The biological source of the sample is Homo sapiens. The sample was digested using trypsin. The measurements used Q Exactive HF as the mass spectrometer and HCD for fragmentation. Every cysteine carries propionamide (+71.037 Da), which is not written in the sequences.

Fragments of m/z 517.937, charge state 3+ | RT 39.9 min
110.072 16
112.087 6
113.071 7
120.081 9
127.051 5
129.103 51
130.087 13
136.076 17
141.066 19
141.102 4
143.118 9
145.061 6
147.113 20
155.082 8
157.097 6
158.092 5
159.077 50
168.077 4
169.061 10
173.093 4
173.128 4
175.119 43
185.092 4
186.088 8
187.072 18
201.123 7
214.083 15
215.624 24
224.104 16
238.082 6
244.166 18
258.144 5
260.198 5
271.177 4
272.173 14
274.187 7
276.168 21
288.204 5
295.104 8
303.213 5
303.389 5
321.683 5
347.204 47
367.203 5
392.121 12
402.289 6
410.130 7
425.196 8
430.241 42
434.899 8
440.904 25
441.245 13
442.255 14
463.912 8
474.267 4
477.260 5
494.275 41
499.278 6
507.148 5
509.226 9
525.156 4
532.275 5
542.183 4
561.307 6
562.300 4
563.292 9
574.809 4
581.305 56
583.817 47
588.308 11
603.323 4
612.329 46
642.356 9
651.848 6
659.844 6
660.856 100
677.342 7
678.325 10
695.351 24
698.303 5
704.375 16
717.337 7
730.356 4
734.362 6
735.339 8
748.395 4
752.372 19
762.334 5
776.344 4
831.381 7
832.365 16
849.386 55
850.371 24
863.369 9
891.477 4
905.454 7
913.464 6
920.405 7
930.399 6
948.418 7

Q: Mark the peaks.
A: y1 +R (175.119), y4 +PAS (430.241), y4++ (215.624), y6 +GT (588.308), y9 +PVE (913.464), y11++ +PR (583.817), y12++ +G (612.329), y13++ +P (660.856), y13+++ (440.904), y14++ +S (704.375), b2 +GS (145.061), y1-NH3 (158.092), y11-H2O++ (574.809), y12-H2O++ (603.323), y13-H2O++ (651.848), b2-H2O (127.051), b3-H2O (214.083), imm R-NH3 (112.087)

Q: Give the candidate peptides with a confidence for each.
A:
* GSSPGPRPVEGTPASR (confident)